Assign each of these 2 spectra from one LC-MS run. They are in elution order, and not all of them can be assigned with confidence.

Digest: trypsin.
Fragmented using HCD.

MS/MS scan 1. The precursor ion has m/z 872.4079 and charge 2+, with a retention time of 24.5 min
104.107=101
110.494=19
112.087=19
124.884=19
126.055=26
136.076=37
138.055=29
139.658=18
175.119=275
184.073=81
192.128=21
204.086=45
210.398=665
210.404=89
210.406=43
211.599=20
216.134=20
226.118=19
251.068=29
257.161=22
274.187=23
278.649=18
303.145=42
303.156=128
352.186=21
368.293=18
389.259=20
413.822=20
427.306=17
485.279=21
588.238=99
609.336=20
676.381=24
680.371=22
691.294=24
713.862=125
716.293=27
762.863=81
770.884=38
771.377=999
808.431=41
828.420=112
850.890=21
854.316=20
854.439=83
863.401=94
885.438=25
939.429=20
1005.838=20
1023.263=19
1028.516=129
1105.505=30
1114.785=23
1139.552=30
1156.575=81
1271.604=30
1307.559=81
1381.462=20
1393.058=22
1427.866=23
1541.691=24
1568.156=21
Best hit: SDNRN[Deamidated]QGYQATAYVR (confidence 75%) or SDN[Deamidated]RNQGYQATAYVR (confidence 20%)
Identified fragments (first sequence): 175.119 y1, 274.187 y2, 609.336 y5, 680.371 y6, 808.431 y7, 1028.516 y9, 1156.575 y10, 1271.604 y11, 771.377 y13^2+, 588.238 b5, 716.293 b6, 1307.559 b12, 257.161 y2-NH3, 1139.552 y10-NH3, 762.863 y13-NH3^2+, 863.401 p-H2O^2+, 112.087 immonium R-NH3, 136.076 immonium Y

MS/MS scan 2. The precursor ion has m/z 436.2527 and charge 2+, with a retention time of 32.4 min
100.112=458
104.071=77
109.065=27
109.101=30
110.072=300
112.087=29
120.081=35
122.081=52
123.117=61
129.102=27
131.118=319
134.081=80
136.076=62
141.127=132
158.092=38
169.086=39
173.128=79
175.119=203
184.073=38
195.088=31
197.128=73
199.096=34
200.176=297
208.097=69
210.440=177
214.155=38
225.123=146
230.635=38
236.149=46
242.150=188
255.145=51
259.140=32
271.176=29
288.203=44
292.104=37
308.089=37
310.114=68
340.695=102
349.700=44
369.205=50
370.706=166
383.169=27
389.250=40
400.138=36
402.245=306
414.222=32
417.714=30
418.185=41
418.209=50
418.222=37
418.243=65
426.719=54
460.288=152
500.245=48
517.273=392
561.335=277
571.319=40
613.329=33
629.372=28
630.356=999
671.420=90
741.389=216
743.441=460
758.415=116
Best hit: LQLN[Deamidated]NLR (confidence 98%)
Identified fragments: 175.119 y1, 288.203 y2, 402.245 y3, 517.273 y4, 259.140 y4^2+, 630.356 y5, 758.415 y6, 242.150 b2, 158.092 y1-NH3, 271.176 y2-NH3, 500.245 y4-NH3, 613.329 y5-NH3, 741.389 y6-NH3, 225.123 b2-NH3, 214.155 a2, 112.087 immonium R-NH3